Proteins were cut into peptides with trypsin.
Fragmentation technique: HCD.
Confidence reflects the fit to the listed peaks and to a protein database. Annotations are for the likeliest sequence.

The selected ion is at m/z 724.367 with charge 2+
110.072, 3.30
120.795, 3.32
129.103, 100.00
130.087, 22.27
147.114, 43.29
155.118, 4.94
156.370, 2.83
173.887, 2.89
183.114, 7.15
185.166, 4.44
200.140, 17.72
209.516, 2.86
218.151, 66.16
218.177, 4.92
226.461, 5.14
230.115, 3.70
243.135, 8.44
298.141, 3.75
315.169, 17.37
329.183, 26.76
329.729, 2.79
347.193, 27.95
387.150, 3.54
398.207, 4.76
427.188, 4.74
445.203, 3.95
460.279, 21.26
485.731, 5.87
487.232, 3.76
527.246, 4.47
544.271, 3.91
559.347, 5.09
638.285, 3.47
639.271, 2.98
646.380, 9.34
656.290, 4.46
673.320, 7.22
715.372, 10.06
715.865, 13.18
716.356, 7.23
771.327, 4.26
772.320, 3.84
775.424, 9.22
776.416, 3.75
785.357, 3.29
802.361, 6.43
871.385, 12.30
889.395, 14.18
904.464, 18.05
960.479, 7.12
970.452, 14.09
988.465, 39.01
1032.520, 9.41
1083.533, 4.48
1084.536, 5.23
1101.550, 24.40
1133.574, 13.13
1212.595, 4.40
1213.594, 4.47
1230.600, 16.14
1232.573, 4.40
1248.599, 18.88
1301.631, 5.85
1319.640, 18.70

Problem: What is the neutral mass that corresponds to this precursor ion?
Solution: It comes to 1446.719 Da, via (m/z − 1.00728) × 2.

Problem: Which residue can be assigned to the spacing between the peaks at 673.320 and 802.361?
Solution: A residue mass of 129.043, that of glutamate (E), matches the observed gap of 129.041.

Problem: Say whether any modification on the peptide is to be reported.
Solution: The answer is no.

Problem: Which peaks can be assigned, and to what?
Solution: 147.114 [y1 +K]; 218.151 [y2 +A]; 347.193 [y3 +E]; 460.279 [y4 +L]; 559.347 [y5 +V]; 646.380 [y6 +S]; 775.424 [y7 +E]; 904.464 [y8 +E]; 1032.520 [y9 +Q]; 1133.574 [y10 +T]; 1248.599 [y11 +D]; 1319.640 [y12 +A]; 200.140 [b2 +KA]; 315.169 [b3 +D]; 544.271 [b5 +TQ]; 673.320 [b6 +E]; 802.361 [b7 +E]; 889.395 [b8 +S]; 445.203 [b8^2]; 988.465 [b9 +V]; 1101.550 [b10 +L]; 1230.600 [b11 +E]; 1301.631 [b12 +A]; 129.103 [y1-H2O]; 130.087 [y1-NH3]; 329.183 [y3-H2O]; 183.114 [b2-NH3]; 298.141 [b3-NH3]; 398.207 [b4-H2O]; 527.246 [b5-NH3]; 656.290 [b6-NH3]; 871.385 [b8-H2O]; 970.452 [b9-H2O]; 485.731 [b9-H2O^2]; 1083.533 [b10-H2O]; 715.372 [parent-H2O^2]; 715.865 [parent-NH3^2]; 230.115 [int. TQ]; 243.135 [int. LE]; 387.150 [int. QEE]; 1084.536 [b10-H2O 13C]

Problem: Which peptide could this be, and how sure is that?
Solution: KADTQEESVLEAK
Confidence: very high, 99%

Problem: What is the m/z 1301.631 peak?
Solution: The peak at m/z 1301.631 comes from b12, that is, the first 12 residues (KADTQEESVLEA), charge 1+.

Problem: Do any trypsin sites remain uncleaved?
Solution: Missed sites: 1, after K1.